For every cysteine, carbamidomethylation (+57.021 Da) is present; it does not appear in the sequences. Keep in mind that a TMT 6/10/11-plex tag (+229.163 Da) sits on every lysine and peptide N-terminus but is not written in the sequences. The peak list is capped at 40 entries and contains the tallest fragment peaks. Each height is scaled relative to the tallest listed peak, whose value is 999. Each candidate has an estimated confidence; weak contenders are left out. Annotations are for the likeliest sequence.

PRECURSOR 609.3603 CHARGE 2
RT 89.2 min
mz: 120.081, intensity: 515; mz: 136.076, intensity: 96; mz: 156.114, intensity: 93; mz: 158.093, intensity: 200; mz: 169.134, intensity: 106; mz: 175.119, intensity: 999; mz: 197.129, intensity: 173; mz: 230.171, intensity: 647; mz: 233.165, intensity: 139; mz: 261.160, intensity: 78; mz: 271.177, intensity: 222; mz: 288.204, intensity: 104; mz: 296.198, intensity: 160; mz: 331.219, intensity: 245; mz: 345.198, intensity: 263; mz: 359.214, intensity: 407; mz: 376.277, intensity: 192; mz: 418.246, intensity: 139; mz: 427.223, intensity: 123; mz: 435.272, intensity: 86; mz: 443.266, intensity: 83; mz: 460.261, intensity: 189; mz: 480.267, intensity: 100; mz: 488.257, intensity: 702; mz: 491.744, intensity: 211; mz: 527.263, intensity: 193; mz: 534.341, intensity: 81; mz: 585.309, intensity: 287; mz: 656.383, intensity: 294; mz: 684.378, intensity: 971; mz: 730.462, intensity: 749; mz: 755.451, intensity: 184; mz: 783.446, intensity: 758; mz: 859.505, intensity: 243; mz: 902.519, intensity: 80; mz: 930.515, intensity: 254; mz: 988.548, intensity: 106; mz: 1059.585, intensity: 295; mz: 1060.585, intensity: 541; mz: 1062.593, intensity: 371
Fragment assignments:
mz,ion
175.12,y1 +R
288.20,y2 +L
435.27,y3 +F
534.34,y4 +V
730.46,y6 +PV
859.51,y7 +E
359.21,b1 +E
488.26,b2 +E
585.31,b3 +P
684.38,b4 +V
783.45,b5 +V
930.52,b6 +F
158.09,y1-NH3
271.18,y2-NH3
418.25,y3-NH3
331.22,a1
460.26,a2
656.38,a4
755.45,a5
902.52,a6
169.13,internal-PV-CO
197.13,internal-PV
233.17,internal-FL-CO
261.16,internal-FL
296.20,internal-PVV
443.27,internal-PVVF
120.08,immonium F
230.17,cleaved tag
Call: EEPVVFLR
Certainty: very high
Mods: only the fixed ones | Precursor error: +3.4 ppm | Explained intensity: 78% | Bonds covered: 7 of 7 | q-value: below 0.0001 | From protein: Paladin (Pald1, P70261) | Taxon: Mus musculus

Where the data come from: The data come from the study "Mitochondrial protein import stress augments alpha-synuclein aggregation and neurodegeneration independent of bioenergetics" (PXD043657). organism=Mus musculus. Sample conditions: material: spinal cord, Triton X-100 insoluble fraction; extract: 0.5% Triton X-100 insoluble fraction. Digestion: trypsin. The peptides were measured on Orbitrap Fusion Lumos.